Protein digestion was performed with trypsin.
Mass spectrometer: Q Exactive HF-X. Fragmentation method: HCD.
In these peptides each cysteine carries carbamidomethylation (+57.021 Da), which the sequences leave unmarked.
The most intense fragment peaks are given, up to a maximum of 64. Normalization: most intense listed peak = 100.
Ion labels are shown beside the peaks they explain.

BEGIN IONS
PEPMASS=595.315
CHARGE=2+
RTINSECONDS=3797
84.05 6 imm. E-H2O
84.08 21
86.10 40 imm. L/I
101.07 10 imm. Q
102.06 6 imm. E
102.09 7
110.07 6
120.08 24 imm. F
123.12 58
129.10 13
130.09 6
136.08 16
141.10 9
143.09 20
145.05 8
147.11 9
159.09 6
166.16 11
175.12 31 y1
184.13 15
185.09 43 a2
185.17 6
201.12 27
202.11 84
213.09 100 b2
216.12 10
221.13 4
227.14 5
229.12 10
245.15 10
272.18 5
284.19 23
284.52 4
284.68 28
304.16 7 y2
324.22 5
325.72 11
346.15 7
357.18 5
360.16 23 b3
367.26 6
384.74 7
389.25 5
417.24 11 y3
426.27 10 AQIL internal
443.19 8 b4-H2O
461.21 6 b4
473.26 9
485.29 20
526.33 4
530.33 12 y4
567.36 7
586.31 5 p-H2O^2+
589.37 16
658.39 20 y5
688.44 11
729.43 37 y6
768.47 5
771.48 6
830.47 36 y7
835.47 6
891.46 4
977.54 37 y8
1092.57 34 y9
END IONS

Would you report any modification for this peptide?
Nope.

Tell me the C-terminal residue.
It is arginine (R).

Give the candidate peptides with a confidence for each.
PDFTAQILER 0.99

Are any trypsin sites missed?
Zero missed sites.